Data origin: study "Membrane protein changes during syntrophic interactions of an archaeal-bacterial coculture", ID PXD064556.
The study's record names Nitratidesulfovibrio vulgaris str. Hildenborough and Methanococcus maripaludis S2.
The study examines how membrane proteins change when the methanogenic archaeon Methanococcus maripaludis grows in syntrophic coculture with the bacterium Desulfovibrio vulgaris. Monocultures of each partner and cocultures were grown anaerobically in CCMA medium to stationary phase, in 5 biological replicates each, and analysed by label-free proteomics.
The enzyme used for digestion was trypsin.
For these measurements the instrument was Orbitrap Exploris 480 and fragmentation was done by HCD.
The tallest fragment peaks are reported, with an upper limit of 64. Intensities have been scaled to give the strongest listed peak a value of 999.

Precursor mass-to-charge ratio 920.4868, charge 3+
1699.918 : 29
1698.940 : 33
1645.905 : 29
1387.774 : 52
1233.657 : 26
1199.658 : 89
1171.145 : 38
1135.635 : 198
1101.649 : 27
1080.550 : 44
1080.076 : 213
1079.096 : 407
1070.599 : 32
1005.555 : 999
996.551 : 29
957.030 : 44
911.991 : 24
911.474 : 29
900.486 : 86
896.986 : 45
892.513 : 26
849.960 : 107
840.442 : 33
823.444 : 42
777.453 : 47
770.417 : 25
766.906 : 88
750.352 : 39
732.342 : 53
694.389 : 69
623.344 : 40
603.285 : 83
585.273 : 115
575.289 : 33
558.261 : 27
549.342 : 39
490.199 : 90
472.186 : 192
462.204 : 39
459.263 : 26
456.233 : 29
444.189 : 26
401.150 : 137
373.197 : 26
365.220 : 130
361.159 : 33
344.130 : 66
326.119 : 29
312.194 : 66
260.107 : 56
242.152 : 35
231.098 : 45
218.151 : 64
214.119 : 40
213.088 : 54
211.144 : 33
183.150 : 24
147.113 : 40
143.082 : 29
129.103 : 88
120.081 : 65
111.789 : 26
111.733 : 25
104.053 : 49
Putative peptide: ETMGALFPLTPVDLRPEDVEAIFAK [99%]
Mods: none; Theoretical neutral mass: 2758.4252 Da; Precursor mass error: +4.9 ppm; Cleavages seen: 15 of 24; Organism: Nitratidesulfovibrio vulgaris; Precursor neutral mass: 2758.439 Da
Assignments: M immonium (104.053); F immonium (120.081); y1-H2O (129.103); y1 (147.113); internal-PL-CO (183.150); internal-PL (211.144); b2-H2O (213.088); y2 (218.151); b2 (231.098); internal-GAL (242.152); internal-MGA (260.107); internal-PLT (312.194); b3-H2O (344.130); internal-TMGA (361.159); y3 (365.220); b4-H2O (401.150); internal-FPLT (459.263); a5 (462.204); b5-H2O (472.186); b5 (490.199); y5 (549.342); a6 (575.289); b6-H2O (585.273); b6 (603.285); internal-PLTPVD (623.344); y12^2 (694.389); b7-H2O (732.342); b7 (750.352); y7 (777.453); y15^2 (849.960); y16^2 (900.486); y17^2 (957.030); y18-H2O^2 (996.551); y18^2 (1005.555); y19^2 (1079.096); y20^2 (1135.635); y21^2 (1171.145); y22^2 (1199.658); y12 (1387.774)